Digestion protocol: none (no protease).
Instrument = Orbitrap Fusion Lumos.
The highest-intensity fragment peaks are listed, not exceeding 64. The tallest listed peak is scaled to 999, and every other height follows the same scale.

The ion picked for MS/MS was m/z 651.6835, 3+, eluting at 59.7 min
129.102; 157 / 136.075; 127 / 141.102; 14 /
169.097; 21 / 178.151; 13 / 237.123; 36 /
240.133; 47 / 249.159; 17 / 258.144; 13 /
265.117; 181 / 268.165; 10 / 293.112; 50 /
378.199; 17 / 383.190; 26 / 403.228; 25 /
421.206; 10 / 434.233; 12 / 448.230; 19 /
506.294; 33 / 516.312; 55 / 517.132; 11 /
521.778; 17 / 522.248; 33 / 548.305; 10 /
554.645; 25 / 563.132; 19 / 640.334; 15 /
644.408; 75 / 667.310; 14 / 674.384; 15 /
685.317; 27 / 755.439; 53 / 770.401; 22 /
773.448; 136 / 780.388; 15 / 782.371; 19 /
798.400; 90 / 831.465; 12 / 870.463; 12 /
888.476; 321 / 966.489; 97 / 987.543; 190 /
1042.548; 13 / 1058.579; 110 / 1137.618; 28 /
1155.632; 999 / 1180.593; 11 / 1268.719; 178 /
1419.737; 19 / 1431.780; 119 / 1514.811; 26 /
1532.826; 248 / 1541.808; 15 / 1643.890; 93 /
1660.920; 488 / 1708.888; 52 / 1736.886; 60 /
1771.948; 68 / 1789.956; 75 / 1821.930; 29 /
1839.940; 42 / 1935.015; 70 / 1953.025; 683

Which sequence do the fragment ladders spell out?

At charge 3+, a precursor m/z of 651.6835 gives a neutral mass of 1952.029 Da.

y ladder, starting at 19.018 for water plus a proton, read from the C-terminus:
y ion 403.228: +384.210 = a gap that this step does not resolve
y ion 516.312: +113.084 = L/I
y ion 644.408: +128.096 = K
y ion 773.448: +129.040 = E
y ion 888.476: +115.028 = D
y ion 987.543: +99.067 = V
y ion 1058.579: +71.036 = A
y ion 1155.632: +97.053 = P
y ion 1268.719: +113.087 = L/I
y ion 1431.780: +163.061 = Y
y ion 1532.826: +101.046 = T
y ion 1660.920: +128.094 = K
y ion 1789.956: +129.036 = E
From the last y ion up to MH+: 163.08 = Y

In the b series, reading runs from the N-terminus and begins at a proton (1.007):
b2 293.112: +292.105 = perhaps E + Y (order unknown)
b3 421.206: +128.094 = K
b4 522.248: +101.042 = T
b5 685.317: +163.069 = Y
b6 798.400: +113.083 = L/I
b8 966.489: +168.089 = perhaps A + P (order unknown)
b10 1180.593: +214.104 = perhaps D + V (order unknown)
b ion 1821.930: +641.337 = a gap that this step does not resolve
Whole peptide (MH+, less water) minus the last b ion: 113.10 = L/I

The complement of y 403.228 lies 271.11 from b 1821.930: perhaps D + R (order unknown)

Sequence with mass gaps: YEKTYLPAVDEKL<271.11>L. Mass does not tell L from I, so L stands for either.

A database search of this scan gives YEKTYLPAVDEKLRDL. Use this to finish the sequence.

Gap 271.11 -> RD (271.128)
The peptide's calculated mass is 1952.025 Da.

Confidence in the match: 0.99
Fragment annotation: 403.23: y3 | 516.31: y4 | 644.41: y5 | 773.45: y6 | 888.48: y7 | 987.54: y8 | 1058.58: y9 | 1155.63: y10 | 1268.72: y11 | 1431.78: y12 | 1532.83: y13 | 1660.92: y14 | 1789.96: y15 | 293.11: b2 | 421.21: b3 | 522.25: b4 | 685.32: b5 | 798.40: b6 | 448.23: b7²⁺ | 966.49: b8 | 1180.59: b10 | 1821.93: b15 | 755.44: y6-H2O | 870.46: y7-H2O | 1137.62: y10-H2O | 1514.81: y13-H2O | 1643.89: y14-NH3 | 1771.95: y15-H2O | 667.31: b5-H2O | 780.39: b6-H2O | 265.12: a2 | 770.40: a6 | 1953.03: prec | 141.10: int(PA-CO) | 169.10: int(PA) | 240.13: int(EK-H2O) | 258.14: int(EK) | 268.17: int(PAV) | 378.20: int(TYL) | 383.19: int(PAVD) | 506.29: int(KTYL) | 136.08: immonium Y